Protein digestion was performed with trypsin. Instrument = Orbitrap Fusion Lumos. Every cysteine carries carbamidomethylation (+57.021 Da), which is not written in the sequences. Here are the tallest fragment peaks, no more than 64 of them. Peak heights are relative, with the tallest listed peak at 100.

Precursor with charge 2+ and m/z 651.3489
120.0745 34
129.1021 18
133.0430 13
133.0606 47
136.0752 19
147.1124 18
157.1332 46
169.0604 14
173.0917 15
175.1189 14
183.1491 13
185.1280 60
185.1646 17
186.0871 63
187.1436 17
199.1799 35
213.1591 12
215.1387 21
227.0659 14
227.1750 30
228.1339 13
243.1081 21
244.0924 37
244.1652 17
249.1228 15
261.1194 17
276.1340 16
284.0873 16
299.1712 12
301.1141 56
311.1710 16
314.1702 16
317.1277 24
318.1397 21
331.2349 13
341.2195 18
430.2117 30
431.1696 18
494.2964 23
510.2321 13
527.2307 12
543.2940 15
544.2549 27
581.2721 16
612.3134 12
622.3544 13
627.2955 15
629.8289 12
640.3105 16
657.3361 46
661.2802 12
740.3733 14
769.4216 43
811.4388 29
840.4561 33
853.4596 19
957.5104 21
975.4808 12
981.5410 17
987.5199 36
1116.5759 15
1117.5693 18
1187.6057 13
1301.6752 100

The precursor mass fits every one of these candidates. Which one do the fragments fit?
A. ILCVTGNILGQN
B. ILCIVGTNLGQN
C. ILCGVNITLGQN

C = ILCGVNITLGQN. Matched b and y ions stand at 4 for A, 4 for B and 6 for C.

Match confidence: 0.99
Assignments: 133.0430: immonium C(cam); 133.0606: y1; 199.1799: a2; 227.1750: b2; 243.1081: y2-H2O; 244.0924: y2-NH3; 261.1194: y2; 299.1712: internal-LGQ; 301.1141: y3-NH3; 317.1277: internal-CGV; 318.1397: y3; 430.2117: internal-LCGV; 431.1696: internal-CGVN; 543.2940: b5; 640.3105: b6-NH3; 657.3361: b6; 840.4561: y8-H2O; 853.4596: b8-H2O